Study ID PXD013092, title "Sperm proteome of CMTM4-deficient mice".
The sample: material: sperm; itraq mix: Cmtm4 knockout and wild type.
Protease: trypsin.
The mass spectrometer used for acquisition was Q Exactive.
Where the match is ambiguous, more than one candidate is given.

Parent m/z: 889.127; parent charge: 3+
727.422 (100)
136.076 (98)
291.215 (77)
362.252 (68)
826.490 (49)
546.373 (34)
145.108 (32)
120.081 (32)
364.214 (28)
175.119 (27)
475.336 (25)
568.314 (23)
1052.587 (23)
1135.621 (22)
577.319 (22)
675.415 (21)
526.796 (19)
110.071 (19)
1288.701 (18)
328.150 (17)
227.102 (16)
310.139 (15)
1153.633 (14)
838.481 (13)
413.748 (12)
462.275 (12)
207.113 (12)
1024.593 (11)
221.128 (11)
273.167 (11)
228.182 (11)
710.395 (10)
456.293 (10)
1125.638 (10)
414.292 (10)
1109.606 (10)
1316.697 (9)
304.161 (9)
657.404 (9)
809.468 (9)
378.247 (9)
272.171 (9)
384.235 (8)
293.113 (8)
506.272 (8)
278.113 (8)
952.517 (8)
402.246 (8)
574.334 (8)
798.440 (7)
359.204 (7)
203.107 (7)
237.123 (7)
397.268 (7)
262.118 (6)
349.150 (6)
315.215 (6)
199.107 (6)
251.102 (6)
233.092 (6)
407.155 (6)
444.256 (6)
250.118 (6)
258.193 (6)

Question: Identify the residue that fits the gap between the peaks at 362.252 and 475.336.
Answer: The two peaks differ by 113.084; this matches leucine or isoleucine (L/I), residue mass 113.084.

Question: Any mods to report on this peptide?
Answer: Yes. Present: an iTRAQ 4-plex tag on the N-terminus and an iTRAQ 4-plex tag on K20.

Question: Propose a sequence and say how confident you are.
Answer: (itraq4)-LRPTDVPETYYSFNYEALAK(itraq4) (0.99)

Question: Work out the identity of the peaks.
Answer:
291.215: y1
362.252: y2
475.336: y3
546.373: y4
675.415: y5
838.481: y6
952.517: y7
258.193: b1
414.292: b2
727.422: b5
364.214: b5 2+
826.490: b6
413.748: b6 2+
462.275: b7 2+
1052.587: b8
526.796: b8 2+
1153.633: b9
577.319: b9 2+
1316.697: b10
657.404: y5-H2O
397.268: b2-NH3
710.395: b5-NH3
809.468: b6-NH3
1135.621: b9-H2O
568.314: b9-H2O 2+
1024.593: a8
1125.638: a9
1288.701: a10
199.107: internal-PT
227.102: internal-PE
233.092: internal-YS-H2O
250.118: internal-NY-CO
251.102: internal-YS
262.118: internal-FN
278.113: internal-NY
293.113: internal-YE
310.139: internal-PET-H2O
328.150: internal-PET
349.150: internal-SFN
407.155: internal-NYE
120.081: imm. F
136.076: imm. Y
145.108: tag ion

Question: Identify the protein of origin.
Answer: Ectonucleotide pyrophosphatase/phosphodiesterase family member 1 (Enpp1, P06802), residues 439 to 458.

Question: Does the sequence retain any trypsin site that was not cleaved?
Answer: Zero.

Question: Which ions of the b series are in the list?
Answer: b1, b2, b5, b6, b7, b8, b9 and b10.

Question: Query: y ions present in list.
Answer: y1, y2, y3, y4, y5, y6 and y7.